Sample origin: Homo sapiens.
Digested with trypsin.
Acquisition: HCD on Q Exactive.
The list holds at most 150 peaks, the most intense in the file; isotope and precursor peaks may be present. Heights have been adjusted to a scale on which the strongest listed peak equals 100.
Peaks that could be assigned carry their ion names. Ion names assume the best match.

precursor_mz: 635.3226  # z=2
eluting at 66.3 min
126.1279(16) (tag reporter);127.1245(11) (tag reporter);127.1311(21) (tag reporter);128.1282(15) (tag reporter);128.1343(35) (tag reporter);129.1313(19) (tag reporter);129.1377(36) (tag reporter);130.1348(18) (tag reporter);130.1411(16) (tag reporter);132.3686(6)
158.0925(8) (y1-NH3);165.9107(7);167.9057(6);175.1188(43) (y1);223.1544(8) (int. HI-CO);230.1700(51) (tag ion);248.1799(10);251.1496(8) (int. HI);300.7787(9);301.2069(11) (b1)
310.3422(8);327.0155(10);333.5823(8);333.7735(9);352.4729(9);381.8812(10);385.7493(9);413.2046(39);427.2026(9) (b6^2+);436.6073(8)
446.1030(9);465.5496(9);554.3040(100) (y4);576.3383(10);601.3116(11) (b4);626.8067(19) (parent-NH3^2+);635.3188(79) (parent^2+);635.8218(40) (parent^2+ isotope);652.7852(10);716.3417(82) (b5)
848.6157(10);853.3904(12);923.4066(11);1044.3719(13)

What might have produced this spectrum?
(tmt)-AEGNDHIER
Estimated probability: 95%

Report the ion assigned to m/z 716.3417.
The peak at m/z 716.3417 is b5: the first 5 residues (AEGND), charge 1+.

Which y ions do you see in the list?
y1 and y4.